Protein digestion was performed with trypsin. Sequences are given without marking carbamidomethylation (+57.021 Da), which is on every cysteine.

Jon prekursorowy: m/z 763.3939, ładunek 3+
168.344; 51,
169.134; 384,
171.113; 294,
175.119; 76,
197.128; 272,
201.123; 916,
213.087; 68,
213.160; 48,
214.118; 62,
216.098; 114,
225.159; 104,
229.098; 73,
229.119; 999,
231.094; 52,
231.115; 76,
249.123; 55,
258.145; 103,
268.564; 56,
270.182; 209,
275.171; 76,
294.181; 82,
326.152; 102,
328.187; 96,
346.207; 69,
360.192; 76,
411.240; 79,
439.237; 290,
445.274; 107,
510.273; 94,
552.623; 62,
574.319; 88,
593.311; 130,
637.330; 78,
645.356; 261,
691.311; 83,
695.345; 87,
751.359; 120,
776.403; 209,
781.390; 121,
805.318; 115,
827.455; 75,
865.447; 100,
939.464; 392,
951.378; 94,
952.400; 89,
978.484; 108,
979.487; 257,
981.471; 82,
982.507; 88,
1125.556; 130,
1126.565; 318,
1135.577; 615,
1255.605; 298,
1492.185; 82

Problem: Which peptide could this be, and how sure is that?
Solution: DLVNTPPMIATPVYMAEVAQK 99%

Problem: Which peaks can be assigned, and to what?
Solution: 169.134 int PV-CO, 197.128 int PV, 201.123 a2, 213.160 int LV, 214.118 int VN, 216.098 int NT, 229.098 int PM, 229.119 b2, 258.145 y2-NH3, 275.171 y2, 326.152 int PPM, 328.187 b3, 346.207 y3, 360.192 int PVY, 439.237 int PPMI, 445.274 y4, 510.273 int PPMIA, 574.319 y5, 645.356 y6, 691.311 int PVYMAE, 776.403 y7, 939.464 y8, 1135.577 y10
Probable co-eluting peptide: GLVEFNLDDNLFK (2+), giving 171.113 b2, 270.182 b3, 294.181 y2, 751.359 y6, 978.484 y8, 1125.556 y9